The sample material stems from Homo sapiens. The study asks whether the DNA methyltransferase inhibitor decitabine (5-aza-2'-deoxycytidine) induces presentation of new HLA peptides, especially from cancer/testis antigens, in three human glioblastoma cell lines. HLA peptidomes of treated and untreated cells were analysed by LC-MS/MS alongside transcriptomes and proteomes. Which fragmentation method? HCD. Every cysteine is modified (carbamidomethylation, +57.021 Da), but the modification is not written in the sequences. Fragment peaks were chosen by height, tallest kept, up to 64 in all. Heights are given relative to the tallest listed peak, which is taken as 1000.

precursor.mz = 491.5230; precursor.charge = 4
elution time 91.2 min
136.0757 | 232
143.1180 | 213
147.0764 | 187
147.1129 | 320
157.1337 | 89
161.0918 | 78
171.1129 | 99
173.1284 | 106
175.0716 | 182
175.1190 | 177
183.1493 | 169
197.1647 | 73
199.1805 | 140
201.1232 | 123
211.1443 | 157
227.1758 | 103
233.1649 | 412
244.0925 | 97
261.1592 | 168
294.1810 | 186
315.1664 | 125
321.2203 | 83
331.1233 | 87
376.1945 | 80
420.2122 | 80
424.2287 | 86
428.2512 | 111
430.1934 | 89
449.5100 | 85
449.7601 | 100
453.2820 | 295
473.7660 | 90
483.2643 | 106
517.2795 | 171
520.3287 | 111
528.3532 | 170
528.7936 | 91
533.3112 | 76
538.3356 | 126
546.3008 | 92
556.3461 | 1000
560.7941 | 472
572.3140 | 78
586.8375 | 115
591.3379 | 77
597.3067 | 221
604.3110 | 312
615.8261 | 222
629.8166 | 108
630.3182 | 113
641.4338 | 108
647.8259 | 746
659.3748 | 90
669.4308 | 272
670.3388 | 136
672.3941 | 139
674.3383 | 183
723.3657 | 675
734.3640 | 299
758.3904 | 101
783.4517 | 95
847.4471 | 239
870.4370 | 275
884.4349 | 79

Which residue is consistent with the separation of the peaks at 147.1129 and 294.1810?
The peaks are 147.0681 apart, matching phenylalanine (F) with residue mass 147.0684.

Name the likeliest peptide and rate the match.
KILGSGISSSSVLHGM[+15.9949]VFK, probability 0.99

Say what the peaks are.
b6	556.35
y12^2+	647.83
y10^2+	560.79
y1	147.11
y11^2+	604.31
y6	734.36
b7	669.43
y7	847.45
y12-64^2+	615.83
y5	597.31
y2	294.18
y9^2+	517.28
a6	528.35
b6-18	538.34
internal LGSG	315.17
a7	641.43
y7-64	783.45
y10-64^2+	528.79
y8^2+	473.77
y7^2+	424.23
y11-64^2+	572.31
y5-64	533.31

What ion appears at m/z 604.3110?
m/z 604.3110: y11^2+, the last 11 residues (SSSVLHGMVFK), charge 2+.